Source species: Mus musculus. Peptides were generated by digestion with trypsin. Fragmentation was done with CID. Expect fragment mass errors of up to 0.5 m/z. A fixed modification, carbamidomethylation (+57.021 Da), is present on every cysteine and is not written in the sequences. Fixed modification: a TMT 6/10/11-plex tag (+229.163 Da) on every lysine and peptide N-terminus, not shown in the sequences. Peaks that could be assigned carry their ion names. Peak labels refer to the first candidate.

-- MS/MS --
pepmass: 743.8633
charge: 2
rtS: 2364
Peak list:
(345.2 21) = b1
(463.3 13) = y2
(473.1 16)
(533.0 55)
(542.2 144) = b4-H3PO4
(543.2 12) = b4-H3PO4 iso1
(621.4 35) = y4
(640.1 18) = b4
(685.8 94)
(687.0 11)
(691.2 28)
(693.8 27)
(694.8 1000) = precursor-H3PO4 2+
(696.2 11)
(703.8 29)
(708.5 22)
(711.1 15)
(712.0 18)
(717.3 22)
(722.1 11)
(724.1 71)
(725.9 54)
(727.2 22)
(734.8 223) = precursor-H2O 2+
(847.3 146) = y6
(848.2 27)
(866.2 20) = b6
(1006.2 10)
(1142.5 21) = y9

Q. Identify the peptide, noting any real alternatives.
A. DGAS(+79.97)PEGTSK
Confidence in the match: 99%
Other possibilities: none

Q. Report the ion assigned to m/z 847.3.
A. m/z 847.3 is labelled y6, which refers to the last 6 residues (PEGTSK), charge 1+.

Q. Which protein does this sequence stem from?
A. Adhesion G protein-coupled receptor L3 (Adgrl3, Q80TS3), residues 1519 to 1528.

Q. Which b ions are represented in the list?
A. b1, b4 and b6.